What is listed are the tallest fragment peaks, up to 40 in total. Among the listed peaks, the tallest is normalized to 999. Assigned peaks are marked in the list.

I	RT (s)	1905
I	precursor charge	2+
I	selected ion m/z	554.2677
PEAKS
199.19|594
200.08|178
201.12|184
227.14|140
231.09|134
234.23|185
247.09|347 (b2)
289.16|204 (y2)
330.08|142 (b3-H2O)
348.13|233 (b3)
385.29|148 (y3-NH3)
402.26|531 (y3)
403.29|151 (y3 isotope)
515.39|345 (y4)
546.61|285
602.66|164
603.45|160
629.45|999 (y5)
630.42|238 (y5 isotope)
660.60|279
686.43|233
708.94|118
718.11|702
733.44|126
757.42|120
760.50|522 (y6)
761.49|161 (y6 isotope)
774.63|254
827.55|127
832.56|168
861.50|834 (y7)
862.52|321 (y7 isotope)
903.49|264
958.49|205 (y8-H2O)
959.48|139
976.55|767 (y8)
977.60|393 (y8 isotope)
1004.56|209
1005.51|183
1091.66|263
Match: MDTMNLINR (99%)
Modified residues: none
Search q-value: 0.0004

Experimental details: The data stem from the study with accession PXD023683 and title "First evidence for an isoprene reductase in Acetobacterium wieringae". For digestion, trypsin was used. Instrument: Orbitrap Fusion Lumos (fragmentation by HCD). Low-resolution MS/MS; allow 0.5 m/z on fragment masses.